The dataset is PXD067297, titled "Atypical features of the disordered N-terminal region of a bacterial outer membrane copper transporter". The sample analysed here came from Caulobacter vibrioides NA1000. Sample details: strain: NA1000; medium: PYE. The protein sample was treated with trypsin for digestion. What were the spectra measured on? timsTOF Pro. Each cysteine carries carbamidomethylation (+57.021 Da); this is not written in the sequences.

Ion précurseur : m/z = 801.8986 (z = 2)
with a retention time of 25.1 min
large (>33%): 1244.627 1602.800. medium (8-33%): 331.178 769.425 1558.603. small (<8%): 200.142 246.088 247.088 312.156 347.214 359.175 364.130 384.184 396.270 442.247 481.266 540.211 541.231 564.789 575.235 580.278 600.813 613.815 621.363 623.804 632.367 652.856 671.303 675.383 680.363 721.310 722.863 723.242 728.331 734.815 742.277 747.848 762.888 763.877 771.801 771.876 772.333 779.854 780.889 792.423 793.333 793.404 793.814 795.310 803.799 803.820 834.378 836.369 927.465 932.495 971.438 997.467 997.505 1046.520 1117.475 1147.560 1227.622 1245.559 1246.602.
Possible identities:
1. MGGIPTNYHGEVVTK [0.99]
Elemental formula: C70H111N19O22S | Bonds covered: 7 of 14 | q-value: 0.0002 | Taxon: Caulobacter vibrioides | Observed mass: 1601.783 Da
Peaks accounted for: 632.367 = y6; 769.425 = y7; 932.495 = y8; 1046.520 = y9; 1147.560 = y10; 1244.627 = y11; 246.088 = b3; 359.175 = b4; 834.378 = b8; 971.438 = b9; 1227.622 = y11-17; 613.815 = y11-18^2; 331.178 = a4; 1602.800 = prec